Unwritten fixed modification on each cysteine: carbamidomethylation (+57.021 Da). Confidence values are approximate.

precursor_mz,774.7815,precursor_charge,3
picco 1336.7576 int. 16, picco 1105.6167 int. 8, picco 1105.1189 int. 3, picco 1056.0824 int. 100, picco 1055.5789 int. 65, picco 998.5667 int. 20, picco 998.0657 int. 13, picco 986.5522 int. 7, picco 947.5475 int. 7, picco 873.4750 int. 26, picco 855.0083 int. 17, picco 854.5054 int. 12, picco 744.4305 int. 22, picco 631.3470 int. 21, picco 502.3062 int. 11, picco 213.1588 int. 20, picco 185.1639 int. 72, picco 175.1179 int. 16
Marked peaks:
- 175.1179: y1 +R
- 502.3062: y4 +QAK
- 631.3470: y5 +E
- 744.4305: y6 +I
- 873.4750: y7 +E
- 986.5522: y8 +I
- 854.5054: y14++
- 947.5475: y15++ +W
- 998.0657: y16++ +T
- 1055.5789: y17++ +D
- 1105.1189: y18++ +V
- 213.1588: b2 +LV
- 1336.7576: b11
- 185.1639: a2
- 855.0083: y14++ iso1
- 998.5667: y16++ iso1
- 1056.0824: y17++ iso1
Call: LVDTWLRPLLEIEIEQAKR - secure
PTMs: none; Monoisotopic mass: 2321.3107 Da; Bond coverage: 11 of 18; Observed mass: 2321.323 Da

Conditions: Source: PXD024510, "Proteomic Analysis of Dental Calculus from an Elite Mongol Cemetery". The sample: organism: Homo sapiens; material: dental calculus (archaeological); extract: SP3 protein extraction, trypsin digest. The proteins had been digested by trypsin. Spectra from Q Exactive.